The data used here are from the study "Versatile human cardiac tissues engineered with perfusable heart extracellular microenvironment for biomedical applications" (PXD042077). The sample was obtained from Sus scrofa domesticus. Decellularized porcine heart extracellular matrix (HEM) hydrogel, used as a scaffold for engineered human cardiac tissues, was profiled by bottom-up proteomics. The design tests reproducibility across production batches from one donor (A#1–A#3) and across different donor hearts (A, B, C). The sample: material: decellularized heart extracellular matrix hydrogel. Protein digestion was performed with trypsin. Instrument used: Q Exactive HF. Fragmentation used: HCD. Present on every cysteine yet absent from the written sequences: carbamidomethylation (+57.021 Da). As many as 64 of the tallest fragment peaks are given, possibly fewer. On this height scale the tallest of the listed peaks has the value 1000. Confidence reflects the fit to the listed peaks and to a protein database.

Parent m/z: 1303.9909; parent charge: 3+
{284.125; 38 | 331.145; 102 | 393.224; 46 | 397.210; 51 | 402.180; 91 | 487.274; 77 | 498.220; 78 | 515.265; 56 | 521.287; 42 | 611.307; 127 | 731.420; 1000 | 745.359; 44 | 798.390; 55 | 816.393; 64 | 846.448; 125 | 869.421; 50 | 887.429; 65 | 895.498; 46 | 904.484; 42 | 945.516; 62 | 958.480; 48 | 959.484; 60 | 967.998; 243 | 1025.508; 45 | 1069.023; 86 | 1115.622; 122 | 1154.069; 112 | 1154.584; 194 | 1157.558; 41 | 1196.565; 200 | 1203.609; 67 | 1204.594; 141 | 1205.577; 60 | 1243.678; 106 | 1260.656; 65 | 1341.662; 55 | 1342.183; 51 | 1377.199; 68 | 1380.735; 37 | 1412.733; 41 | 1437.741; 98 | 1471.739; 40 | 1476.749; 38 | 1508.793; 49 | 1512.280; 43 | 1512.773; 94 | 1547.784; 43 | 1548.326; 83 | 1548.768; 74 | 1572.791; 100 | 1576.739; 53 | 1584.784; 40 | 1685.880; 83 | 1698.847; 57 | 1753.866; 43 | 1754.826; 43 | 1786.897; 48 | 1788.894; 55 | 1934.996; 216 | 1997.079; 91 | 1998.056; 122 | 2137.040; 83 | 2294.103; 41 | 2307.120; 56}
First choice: ALCGLTEAAAQAAYLVGISDPNSQAGHQGLVDPIQFAR
Conf.: firm
Chemical formula: C170H269N49O55S
Error: +0.8 ppm
Intensity explained: 61%
Bonds covered: 23 of 37
Assigned peaks:
331.15: int(LCG)
393.22: y(3)+
402.18: b(4)+
515.27: b(5)+
521.29: y(4)+
731.42: y(6)+
745.36: b(7)+
798.39: b(8)-H2O+
816.39: b(8)+
846.45: y(7)+
869.42: b(9)-H2O+
887.43: b(9)+
945.52: y(8)+
959.48: y(18)-NH3++
968.00: y(18)++
1025.51: y(19)++
1069.02: y(20)++
1115.62: y(10)+
1154.07: y(22)++
1157.56: b(12)+
1203.61: y(23)++
1243.68: y(11)+
1377.20: y(26)++
1380.74: y(12)+
1412.73: y(27)++
1437.74: y(13)+
1476.75: y(28)++
1508.79: y(14)+
1512.28: y(29)++
1512.77: y(29)++ isotope
1547.78: y(30)++
1935.00: y(18)+
2137.04: y(20)+
2307.12: y(22)+